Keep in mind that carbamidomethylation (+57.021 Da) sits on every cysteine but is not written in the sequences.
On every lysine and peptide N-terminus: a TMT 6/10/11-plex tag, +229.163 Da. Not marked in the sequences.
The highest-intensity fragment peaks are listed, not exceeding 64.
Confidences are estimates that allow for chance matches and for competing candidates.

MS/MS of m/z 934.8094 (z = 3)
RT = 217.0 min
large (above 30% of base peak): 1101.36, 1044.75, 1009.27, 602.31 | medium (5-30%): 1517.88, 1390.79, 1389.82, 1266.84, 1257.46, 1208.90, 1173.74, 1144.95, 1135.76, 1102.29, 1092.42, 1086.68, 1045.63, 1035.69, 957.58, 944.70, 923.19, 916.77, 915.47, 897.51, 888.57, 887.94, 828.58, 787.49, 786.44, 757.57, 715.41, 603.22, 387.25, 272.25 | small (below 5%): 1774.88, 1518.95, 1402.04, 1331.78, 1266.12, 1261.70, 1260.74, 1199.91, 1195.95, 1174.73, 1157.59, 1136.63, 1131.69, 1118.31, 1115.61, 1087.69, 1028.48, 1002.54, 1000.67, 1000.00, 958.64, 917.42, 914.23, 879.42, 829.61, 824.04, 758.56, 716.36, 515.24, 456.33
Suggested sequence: LLSTLAEESSEQQELEALSQDPR
Chance of being right: 0.99
Modifications: only the fixed ones; Molecular formula: C115[13C]4H197N30[15N]O46; Taxon: Rattus norvegicus; Measured neutral mass: 2801.406 Da; Order taken from the database: L1-L2, S3-L5, P22-R23
Matched peaks: y2+ at 272.25; y3+ at 387.25; b2+ at 456.33; y4+ at 515.24; y5+ at 602.31; y5+ M+1 at 603.22; y6+ at 715.41; y6+ M+1 at 716.36; b5+ at 757.57; b5+ M+1 at 758.56; y7+ at 786.44; y7+ M+1 at 787.49; b6+ at 828.58; b6+ M+1 at 829.61; b14++ at 887.94; y8-H2O+ at 897.51; y8+ at 915.47; y16++ at 923.19; b15++ at 944.70; b7+ at 957.58; b7+ M+1 at 958.64; b16-H2O++ at 1000.00; b16++ at 1009.27; y9+ at 1028.48; b17-H2O++ at 1035.69; b17++ at 1044.75; b8+ at 1086.68; b8+ M+1 at 1087.69; b18++ at 1101.36; b19-H2O++ at 1135.76; b19++ at 1144.95; y10+ at 1157.59; b9+ at 1173.74; b9+ M+1 at 1174.73; b20++ at 1208.90; b21-H2O++ at 1257.46; b10+ at 1260.74; b10+ M+1 at 1261.70; b21++ at 1266.12; b11+ at 1389.82; b11+ M+1 at 1390.79; b12+ at 1517.88; b12+ M+1 at 1518.95; b14+ at 1774.88

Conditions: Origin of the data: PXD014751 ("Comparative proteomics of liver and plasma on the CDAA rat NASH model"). In terms of species, the sample is from Rattus norvegicus. Experimental condition: strain: Han Wistar (RjHan:WI); time: 12 weeks on diet; diet: CDAA and CSAA animals mixed in one TMT plex. The protease here was trypsin. Acquired on Orbitrap Fusion Lumos with CID. Fragments were measured at unit resolution, so match them within 0.5 m/z.